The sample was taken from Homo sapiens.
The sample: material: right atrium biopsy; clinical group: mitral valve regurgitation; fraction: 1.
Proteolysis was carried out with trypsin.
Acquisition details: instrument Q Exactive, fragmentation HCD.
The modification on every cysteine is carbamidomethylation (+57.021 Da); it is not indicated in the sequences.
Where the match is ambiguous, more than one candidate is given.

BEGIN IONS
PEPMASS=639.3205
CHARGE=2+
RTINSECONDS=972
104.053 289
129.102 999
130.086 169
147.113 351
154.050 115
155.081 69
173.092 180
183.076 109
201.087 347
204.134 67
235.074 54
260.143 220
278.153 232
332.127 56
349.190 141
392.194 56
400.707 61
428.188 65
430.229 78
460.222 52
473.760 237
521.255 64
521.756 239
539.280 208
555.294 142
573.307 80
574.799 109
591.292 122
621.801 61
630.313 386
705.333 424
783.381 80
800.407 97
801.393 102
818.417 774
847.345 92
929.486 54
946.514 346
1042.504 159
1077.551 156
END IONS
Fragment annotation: y1-H2O = 129.102; y7 = 818.417; y6 = 705.333; p-H2O 2+ = 630.313; y1 = 147.113; b2 = 201.087; y8 = 946.514; imm(M) = 104.053; y8 2+ = 473.760; y2 = 278.153; y2-H2O = 260.143; y9 2+ = 539.280; a2 = 173.092; y1-NH3 = 130.086; y9 = 1077.551; b5-H2O = 555.294; y3 = 349.190; y5 = 591.292; y10 2+ = 574.799; b2-H2O = 183.076; b7 = 801.393; b5 = 573.307; b7-H2O = 783.381; internal NNQA = 428.188; b3 = 332.127; b7-H2O 2+ = 392.194; y8-NH3 = 929.486; b4 = 460.222
Rank 1: EAMKLNNQAMK, probability 0.99
Elemental formula: C52H92N16O17S2
Calculated monoisotopic mass: 1276.6268 Da
Precursor mass error: -0.3 ppm
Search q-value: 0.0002
Source protein: Optineurin (OPTN, Q96CV9)
Position in protein: 56-66
Taxon: Homo sapiens
Measured neutral mass: 1276.626 Da